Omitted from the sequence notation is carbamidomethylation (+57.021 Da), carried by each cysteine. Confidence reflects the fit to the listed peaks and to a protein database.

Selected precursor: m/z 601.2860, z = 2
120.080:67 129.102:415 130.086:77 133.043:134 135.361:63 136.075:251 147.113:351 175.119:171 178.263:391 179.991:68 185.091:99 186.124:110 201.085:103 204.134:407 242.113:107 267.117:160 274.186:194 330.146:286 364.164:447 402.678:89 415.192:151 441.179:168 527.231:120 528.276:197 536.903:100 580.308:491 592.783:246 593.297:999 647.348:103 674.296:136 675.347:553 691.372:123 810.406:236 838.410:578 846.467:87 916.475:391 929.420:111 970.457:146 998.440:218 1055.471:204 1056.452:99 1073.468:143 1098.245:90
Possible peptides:
  REEIFYCGK: 99%
Molecular formula: C53H80N14O16S
Monoisotopic mass: 1200.5597 Da
Precursor mass error: -1.9 ppm
Matched intensity: 47%
Bond coverage: 6 of 8
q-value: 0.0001
Source protein: Aldo-keto reductase family 1 member D1 (Akr1d1, Q8VCX1)
Precursor neutral mass: 1200.557 Da
Fragment assignments:
120.080  Imm-F
129.102  y1-H2O
130.086  y1-NH3
133.043  Imm-C(cam)
136.075  Imm-Y
147.113  y1
186.124  y2-H2O
204.134  y2
364.164  y3
415.192  b3
527.231  y4
528.276  b4
647.348  a5
674.296  y5
675.347  b5
838.410  b6
998.440  b7
1055.471  b8

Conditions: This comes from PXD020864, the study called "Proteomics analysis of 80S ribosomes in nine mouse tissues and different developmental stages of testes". The sample analysed here came from Mus musculus. Experimental condition: material: liver; time: adult; extract: 80S ribosome (monosome) proteins. Peptides were produced with trypsin as the protease. Spectra were acquired by HCD fragmentation; the instrument was Orbitrap Fusion Lumos.